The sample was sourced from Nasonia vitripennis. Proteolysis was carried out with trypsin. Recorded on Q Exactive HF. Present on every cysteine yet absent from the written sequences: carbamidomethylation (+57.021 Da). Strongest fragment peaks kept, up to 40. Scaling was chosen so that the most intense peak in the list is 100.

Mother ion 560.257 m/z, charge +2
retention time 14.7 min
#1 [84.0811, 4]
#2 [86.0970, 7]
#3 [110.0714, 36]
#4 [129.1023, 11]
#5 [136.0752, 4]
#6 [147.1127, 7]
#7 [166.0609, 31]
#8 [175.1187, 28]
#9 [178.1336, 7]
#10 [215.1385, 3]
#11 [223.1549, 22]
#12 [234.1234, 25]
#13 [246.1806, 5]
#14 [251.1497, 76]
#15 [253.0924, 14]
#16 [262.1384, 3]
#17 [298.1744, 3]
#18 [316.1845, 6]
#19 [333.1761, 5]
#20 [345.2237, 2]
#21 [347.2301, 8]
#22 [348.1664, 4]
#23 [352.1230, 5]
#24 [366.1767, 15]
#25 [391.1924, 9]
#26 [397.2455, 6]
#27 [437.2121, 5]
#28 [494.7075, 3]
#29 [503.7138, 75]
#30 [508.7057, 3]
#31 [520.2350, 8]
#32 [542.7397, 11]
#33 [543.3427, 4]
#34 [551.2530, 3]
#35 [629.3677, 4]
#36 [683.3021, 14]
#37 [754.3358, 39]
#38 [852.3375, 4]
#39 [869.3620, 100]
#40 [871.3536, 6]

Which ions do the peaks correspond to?
y_1 = 175.12 | y_3 = 391.19 | y_4 = 520.24 | y_5 = 683.30 | y_6 = 754.34 | y_7 = 869.36 | y_8²⁺ = 503.71 | b_2 = 251.15 | b_3 = 366.18 | b_4 = 437.21 | y_7-NH3 = 852.34 | y_8-H2O²⁺ = 494.71 | b_3-H2O = 348.17 | a_2 = 223.15 | p-H2O²⁺ = 551.25 | int. HD = 253.09 | imm(L/I) = 86.10 | imm(H) = 110.07 | imm(Y) = 136.08

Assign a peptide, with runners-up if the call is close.
LHDAYETDR [99%]

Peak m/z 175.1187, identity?
m/z 175.1187 is labelled y_1, which refers to the last residue (R), charge 1+.

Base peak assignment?
m/z 869.3620 is due to y_7, that is, the last 7 residues (DAYETDR), charge 1+.

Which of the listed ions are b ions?
b2, b3 and b4.

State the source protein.
Obscurin (A0A7M7QAM3), residues 4810 to 4818 (not unique: other genes encoding it, 8).